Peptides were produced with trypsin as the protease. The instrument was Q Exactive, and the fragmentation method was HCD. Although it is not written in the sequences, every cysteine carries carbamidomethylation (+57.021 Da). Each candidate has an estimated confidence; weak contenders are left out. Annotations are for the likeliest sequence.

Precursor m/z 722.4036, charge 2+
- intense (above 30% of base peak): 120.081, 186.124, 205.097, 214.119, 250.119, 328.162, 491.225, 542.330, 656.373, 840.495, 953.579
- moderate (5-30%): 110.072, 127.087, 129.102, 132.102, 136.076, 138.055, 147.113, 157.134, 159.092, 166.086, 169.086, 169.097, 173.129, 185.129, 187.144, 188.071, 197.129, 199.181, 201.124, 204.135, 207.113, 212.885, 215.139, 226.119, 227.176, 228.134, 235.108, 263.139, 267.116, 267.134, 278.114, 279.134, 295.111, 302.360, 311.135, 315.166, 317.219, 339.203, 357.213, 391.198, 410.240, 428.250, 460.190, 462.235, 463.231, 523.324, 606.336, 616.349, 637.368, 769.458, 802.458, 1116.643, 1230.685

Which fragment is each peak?
147.113 (y1), 204.135 (y2), 317.219 (y3), 542.330 (y5), 656.373 (y6), 769.458 (y7), 840.495 (y8), 953.579 (y9), 1116.643 (y10), 1230.685 (y11), 214.119 (b2), 328.162 (b3), 491.225 (b4), 129.102 (y1-H2O), 428.250 (y4-NH3), 311.135 (b3-NH3), 186.124 (a2), 463.231 (a4), 157.134 (internal-IA-CO), 185.129 (internal-IA), 226.119 (internal-PQ), 228.134 (internal-IN), 250.119 (internal-NY-CO), 278.114 (internal-NY), 339.203 (internal-PQL), 391.198 (internal-NYI), 462.235 (internal-NYIA), 136.076 (imm. Y)

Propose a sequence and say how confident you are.
NVNYIAINPQLGK (firm, 99%)

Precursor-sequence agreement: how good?
From the calculated m/z, 722.4014, an error of +3.1 ppm follows.

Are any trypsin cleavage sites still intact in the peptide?
Missed cleavages: none.

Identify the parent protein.
Alpha-2-macroglobulin (NCTC12000_01797, A0A378K9B0), residues 950 to 962 (other genes whose proteins hold it: 6).